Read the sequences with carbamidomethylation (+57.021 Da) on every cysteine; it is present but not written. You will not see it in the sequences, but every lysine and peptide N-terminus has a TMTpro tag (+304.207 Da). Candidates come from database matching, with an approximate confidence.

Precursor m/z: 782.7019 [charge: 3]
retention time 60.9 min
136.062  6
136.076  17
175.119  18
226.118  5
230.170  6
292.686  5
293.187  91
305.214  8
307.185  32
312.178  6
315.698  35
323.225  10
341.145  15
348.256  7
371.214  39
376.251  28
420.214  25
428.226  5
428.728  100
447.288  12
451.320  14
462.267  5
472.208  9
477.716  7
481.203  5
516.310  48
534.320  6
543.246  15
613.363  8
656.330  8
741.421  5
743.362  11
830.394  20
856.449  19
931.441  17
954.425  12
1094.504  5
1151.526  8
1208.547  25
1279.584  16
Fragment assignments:
m/z 516.31: b3-H3PO4
m/z 376.25: b1
m/z 1208.55: y11
m/z 830.39: y7
m/z 856.45: b6-H3PO4
m/z 175.12: y1
m/z 931.44: y8
m/z 136.08: immonium Y
m/z 1279.58: y12
m/z 341.15: int PQD
m/z 543.25: y4
m/z 447.29: b2
m/z 954.43: b6
m/z 743.36: y6
m/z 472.21: y3
m/z 1151.53: y10
m/z 305.21: whole tag
m/z 656.33: y5
m/z 613.36: b4-H3PO4
m/z 348.26: a1
m/z 312.18: y2
m/z 741.42: b5-H3PO4
m/z 226.12: int PQ
m/z 1094.50: y9
Candidate peptides:
1. AAS(ph)PQDLAGGYTSSLACHR	99%
Molecular formula: C89[13C]7H154N27[15N]2O35PS | Calculated monoisotopic mass: 2345.0796 Da | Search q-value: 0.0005 | Source protein: CDK-activating kinase assembly factor MAT1 (Mnat1, P51949) | Location: 277-295 | Observed mass: 2345.084 Da

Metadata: organism=Mus musculus. Recorded for this sample: run type: fraction series; material: leukemia cells from xenograft; health: CRLF2-rearranged Ph-like B-cell acute lymphoblastic leukemia; treatment: ruxolitinib in vivo; extract: TiO2 phosphopeptide enrichment; mixed channels: ruxolitinib 0, 3, 7, 28, 56 days in two xenograft models; fraction: 2. The digest was prepared with trypsin. Precursors were fragmented using HCD; instrument: Q Exactive HF.